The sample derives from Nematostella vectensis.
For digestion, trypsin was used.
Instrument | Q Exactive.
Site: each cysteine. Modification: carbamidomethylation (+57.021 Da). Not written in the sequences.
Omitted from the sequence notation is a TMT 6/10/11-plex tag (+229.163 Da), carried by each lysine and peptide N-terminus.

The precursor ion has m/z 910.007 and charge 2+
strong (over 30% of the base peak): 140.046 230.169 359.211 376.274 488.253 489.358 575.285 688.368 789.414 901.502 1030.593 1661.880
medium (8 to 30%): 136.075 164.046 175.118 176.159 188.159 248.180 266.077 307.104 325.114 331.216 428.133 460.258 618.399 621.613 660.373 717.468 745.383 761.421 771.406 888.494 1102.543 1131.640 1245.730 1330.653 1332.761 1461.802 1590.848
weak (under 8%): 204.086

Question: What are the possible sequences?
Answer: {"EESLTPSEVELK": "near certain"}

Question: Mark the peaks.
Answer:
  230.17 intact tag
  789.41 b5
  1030.59 y7
  376.27 y1
  489.36 y2
  575.29 b3
  688.37 b4
  359.21 b1
  488.25 b2
  618.40 y3
  331.22 a1
  717.47 y4
  660.37 a4
  1131.64 y8
  460.26 a2
  761.42 a5
  771.41 b5-H2O
  1330.65 b10
  1102.54 b8

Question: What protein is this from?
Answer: RNA cytidine acetyltransferase (NEMVEDRAFT_v1g81635, A7RGZ2), residues 225 to 236.

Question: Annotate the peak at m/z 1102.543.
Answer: The annotation at m/z 1102.543 is b8, which stands for the first 8 residues (EESLTPSE), charge 1+.

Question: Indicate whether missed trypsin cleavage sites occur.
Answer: No missed sites.

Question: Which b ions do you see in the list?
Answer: b1, b2, b3, b4, b5, b8 and b10.